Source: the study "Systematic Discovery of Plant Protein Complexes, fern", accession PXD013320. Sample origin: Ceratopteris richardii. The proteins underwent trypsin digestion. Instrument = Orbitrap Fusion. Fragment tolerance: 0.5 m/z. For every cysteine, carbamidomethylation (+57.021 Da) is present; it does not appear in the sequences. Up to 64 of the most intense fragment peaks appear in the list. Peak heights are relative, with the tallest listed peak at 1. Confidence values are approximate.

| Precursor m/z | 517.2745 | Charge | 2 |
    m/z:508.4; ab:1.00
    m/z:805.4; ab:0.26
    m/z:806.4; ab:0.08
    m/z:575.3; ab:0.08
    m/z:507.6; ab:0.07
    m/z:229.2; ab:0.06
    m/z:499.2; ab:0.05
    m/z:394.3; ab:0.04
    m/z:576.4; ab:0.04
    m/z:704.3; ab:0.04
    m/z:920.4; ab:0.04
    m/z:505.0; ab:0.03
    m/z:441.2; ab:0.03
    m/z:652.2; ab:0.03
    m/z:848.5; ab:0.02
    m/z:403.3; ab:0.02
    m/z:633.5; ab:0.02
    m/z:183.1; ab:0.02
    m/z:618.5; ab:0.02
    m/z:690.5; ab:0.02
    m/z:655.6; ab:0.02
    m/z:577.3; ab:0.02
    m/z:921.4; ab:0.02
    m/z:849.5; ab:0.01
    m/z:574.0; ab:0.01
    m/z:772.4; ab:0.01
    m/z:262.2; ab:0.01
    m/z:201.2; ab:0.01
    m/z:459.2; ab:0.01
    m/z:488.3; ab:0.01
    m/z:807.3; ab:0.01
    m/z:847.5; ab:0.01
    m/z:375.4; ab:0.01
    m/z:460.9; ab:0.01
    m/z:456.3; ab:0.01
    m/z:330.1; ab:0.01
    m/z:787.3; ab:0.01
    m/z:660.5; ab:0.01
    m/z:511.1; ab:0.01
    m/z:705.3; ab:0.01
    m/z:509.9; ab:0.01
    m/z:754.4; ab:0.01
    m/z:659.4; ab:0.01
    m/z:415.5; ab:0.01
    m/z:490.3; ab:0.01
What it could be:
* LDTESLLDK 99%
PTMs: none; Molecular formula: C44H76N10O18; Matched intensity: 73%; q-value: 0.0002; Protein: NAD-dependent epimerase/dehydratase domain-containing protein (KP509_11G048000, A0A8T2TU57); Taxon: Ceratopteris richardii; Precursor neutral mass: 1032.534 Da; Order taken from the database: S5-K9
Interpreted peaks:
mz,ion
229.2,b2
394.3,y7-H2O++
403.3,y7++
441.2,b4-H2O
508.4,precursor-H2O++
575.3,y5
704.3,y6
705.3,y6 isotope
805.4,y7
806.4,y7 isotope
920.4,y8
921.4,y8 isotope